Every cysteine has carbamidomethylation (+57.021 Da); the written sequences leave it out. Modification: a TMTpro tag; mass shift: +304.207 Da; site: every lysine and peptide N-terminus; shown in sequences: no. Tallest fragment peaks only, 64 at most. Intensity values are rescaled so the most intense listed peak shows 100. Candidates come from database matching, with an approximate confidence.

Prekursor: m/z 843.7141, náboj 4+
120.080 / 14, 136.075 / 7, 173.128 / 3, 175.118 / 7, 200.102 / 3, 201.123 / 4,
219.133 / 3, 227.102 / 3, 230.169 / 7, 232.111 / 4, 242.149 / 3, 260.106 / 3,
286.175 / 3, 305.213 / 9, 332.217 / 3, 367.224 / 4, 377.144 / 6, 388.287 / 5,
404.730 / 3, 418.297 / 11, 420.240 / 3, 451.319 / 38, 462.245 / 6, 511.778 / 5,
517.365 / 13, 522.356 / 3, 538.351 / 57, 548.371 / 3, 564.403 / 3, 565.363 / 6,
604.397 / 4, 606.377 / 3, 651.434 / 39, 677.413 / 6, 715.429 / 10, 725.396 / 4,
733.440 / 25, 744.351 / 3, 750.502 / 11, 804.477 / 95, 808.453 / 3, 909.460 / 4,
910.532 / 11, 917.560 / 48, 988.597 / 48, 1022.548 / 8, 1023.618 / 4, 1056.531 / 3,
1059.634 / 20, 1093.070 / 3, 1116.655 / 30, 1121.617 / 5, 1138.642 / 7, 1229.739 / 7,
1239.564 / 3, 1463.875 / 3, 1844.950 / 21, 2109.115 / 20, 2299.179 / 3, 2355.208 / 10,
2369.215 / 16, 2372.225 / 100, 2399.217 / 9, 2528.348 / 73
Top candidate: LVSEAIAAGIFNDLGSGSNIDLCVISK
Posterior probability: 0.99
Error: -0.9 ppm | Matched intensity: 59% | Protein match: Proteasome subunit beta type-7 (Psmb7, P70195) | Protein positions: 197-223 | Measured neutral mass: 3370.827 Da
Matched peaks: b5 804.477; y2 538.351; b7 988.597; b6 917.560; y3 651.434; y1 451.319; b9 1116.655; b4 733.440; b8 1059.634; Imm-F 120.080; b2 517.365; y5 910.532; b1 418.297; y4 750.502; b4-H2O 715.429; whole tag 305.213; b10 1229.739; y7 1138.642; int(FND) 377.144; y7-NH3 1121.617; y6 1023.618; int(IS) 201.123; int(CV-CO) 232.111; b3 604.397; int(AAG) 200.102; int(AGI) 242.149; int(IS-CO) 173.128; int(CV) 260.106

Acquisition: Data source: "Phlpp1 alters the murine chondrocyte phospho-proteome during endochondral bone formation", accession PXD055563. Source species: Mus musculus. Sample conditions: material: chondrocytes; extract: total protein (unenriched); fraction: 01. Peptides were produced with trypsin as the protease. Acquired on Orbitrap Fusion Lumos.